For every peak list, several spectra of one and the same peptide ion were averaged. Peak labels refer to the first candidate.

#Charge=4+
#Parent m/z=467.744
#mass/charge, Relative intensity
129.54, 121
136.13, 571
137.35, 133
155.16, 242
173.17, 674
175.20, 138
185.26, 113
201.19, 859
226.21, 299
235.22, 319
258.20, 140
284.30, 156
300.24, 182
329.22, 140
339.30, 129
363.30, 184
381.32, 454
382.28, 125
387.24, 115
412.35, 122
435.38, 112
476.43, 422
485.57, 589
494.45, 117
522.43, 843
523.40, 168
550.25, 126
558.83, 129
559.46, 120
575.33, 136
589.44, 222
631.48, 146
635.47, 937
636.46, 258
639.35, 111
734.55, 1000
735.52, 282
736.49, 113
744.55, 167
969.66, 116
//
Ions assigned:
284.30  y2
381.32  y3
494.45  y4
631.48  y5
744.55  y6
969.66  y8
485.57  y8++
558.83  y9++
201.19  b2
258.20  b3
329.22  b4
639.35  b6
363.30  y3-H2O
476.43  y4-H2O
173.17  a2
136.13  imm Y
382.28  y3 isotope
Possible sequences:
#1 AEGAM(+15.99)YLFPQIHLPHK, 0.99
Mods: oxidation on M5; Elemental formula: C87H130N22O22S; Theoretical neutral mass: 1866.9451 Da; Explained intensity: 45%; Bonds covered: 11 of 15; Order not shown by the fragments: A1-E2, M5-Y6, P9-Q10, H15-K16

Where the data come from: Sample organism: Zea mays. Spectra were acquired by HCD fragmentation. Expect fragment mass errors of up to 0.5 m/z.